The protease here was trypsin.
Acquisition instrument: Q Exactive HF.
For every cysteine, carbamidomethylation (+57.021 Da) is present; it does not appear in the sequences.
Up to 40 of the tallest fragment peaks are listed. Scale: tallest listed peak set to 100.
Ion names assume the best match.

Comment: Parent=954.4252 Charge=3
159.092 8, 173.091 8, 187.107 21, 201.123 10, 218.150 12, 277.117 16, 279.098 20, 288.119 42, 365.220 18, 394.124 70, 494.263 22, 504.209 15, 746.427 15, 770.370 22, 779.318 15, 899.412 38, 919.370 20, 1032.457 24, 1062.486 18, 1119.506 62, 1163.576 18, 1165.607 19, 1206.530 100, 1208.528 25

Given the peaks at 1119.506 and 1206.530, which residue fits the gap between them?
The match is serine (S): gap 87.024, residue mass 87.032.

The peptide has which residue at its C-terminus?
K = lysine.

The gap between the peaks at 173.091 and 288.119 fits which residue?
The residue matching the gap of 115.028 is aspartate (D), residue mass 115.027.

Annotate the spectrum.
173.091: b2; 187.107: internal-VS; 201.123: y2-NH3; 218.150: y2; 277.117: internal-EF; 279.098: internal-DY; 288.119: b3; 365.220: y3; 394.124: internal-YDD; 494.263: y4; 504.209: b5-H2O; 770.370: y6; 779.318: b7; 899.412: y7; 919.370: b9-H2O; 1032.457: b10-H2O; 1062.486: y8; 1119.506: y9; 1206.530: y10

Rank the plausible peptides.
TADYAQEGTLIYDDVSGYEFEEFAK
Posterior probability: 99%
Lower-ranked matches: none in contention

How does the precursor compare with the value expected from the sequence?
Against the calculated m/z of 954.4274, the error is -2.3 ppm.